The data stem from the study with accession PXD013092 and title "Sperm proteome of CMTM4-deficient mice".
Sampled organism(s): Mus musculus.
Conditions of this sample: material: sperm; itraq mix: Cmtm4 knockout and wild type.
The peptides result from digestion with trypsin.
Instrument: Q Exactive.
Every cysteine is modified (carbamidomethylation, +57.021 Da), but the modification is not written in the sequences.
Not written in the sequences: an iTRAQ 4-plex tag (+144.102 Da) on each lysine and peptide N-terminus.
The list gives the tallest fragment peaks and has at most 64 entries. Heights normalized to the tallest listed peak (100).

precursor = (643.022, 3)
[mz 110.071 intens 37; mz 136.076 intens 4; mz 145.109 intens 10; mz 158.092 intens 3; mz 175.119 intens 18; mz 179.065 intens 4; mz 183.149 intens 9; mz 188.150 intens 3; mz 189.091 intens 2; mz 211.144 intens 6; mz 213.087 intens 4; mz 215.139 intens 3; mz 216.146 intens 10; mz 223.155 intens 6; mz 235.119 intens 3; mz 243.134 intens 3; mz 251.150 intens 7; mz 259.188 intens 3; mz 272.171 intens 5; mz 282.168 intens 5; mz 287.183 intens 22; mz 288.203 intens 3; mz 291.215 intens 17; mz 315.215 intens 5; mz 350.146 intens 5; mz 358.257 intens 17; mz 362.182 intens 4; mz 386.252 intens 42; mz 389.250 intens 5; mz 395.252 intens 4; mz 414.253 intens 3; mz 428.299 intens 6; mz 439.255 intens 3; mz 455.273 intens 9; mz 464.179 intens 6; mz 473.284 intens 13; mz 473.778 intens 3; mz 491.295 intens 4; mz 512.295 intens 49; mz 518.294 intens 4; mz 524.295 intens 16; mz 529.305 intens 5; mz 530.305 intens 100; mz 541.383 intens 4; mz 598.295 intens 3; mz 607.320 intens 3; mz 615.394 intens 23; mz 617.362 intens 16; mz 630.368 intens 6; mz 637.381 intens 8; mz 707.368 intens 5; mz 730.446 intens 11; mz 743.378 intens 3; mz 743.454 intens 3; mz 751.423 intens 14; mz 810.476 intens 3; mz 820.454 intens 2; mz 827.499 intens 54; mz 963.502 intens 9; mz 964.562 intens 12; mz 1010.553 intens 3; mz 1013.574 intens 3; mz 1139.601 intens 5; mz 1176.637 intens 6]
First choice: HLEINPDHPIVETLR (0.99)
Molecular formula: C83[13C]3H139N24[15N]O25 | Matched intensity: 37% | Backbone bonds with an ion: 13 of 14 | From protein: Heat shock protein HSP 90-beta (Hsp90ab1, P11499) | Taxon: Mus musculus | Order taken from the database: P6-D7
Fragment assignments:
m/z 110.071: H immonium
m/z 145.109: intact tag
m/z 158.092: y1-NH3+
m/z 175.119: y1+
m/z 282.168: b1+
m/z 288.203: y2+
m/z 350.146: int. PDH
m/z 389.250: y3+
m/z 395.252: b2+
m/z 414.253: y7++
m/z 439.255: int. PIVE
m/z 473.778: y8-H2O++
m/z 518.294: y4+
m/z 524.295: b3+
m/z 617.362: y5+
m/z 637.381: b4+
m/z 730.446: y6+
m/z 751.423: b5+
m/z 810.476: y7-NH3+
m/z 827.499: y7+
m/z 963.502: b7+
m/z 964.562: y8+
m/z 1176.637: y10+